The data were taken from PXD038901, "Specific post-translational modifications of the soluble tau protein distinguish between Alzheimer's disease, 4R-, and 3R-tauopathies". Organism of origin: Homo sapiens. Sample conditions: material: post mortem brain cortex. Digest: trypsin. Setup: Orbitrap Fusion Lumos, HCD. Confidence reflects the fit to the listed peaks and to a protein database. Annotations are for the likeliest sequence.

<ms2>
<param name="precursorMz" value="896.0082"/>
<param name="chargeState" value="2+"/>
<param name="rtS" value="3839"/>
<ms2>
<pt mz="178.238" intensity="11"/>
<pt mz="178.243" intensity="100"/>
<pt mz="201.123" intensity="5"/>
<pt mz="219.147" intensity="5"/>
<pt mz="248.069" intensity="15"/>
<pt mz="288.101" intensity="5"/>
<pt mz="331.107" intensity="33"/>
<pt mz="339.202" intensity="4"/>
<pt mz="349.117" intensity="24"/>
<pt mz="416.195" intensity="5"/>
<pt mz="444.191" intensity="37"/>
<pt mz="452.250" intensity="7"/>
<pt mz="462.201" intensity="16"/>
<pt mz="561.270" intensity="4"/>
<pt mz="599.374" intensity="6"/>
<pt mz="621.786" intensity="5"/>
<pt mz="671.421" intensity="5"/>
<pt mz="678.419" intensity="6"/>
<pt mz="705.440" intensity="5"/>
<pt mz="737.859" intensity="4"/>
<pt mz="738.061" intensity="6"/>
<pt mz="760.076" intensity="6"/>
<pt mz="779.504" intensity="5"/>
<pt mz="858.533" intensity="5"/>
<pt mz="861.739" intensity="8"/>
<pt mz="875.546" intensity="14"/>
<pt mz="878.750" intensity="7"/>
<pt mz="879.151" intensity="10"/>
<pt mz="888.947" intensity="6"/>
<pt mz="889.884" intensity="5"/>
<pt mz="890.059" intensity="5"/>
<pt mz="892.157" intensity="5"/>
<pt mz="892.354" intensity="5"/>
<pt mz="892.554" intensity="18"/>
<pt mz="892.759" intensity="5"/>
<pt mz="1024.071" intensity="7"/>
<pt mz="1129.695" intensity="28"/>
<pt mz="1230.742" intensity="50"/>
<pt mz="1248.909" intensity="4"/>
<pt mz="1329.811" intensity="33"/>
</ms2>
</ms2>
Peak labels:
ion	m/z
y11	1230.742
b4-H2O	444.191
y12	1329.811
b3-H2O	331.107
y10	1129.695
b3	349.117
b4	462.201
b2	248.069
y4	452.250
y6	678.419
int(VT)	201.123
b5	561.270
int(PLQ)	339.202
Putative peptide: [Carbamyl]-GM[Oxidation]TLVTPLQLLLFASK (40%)
Neutral mass: 1790.002 Da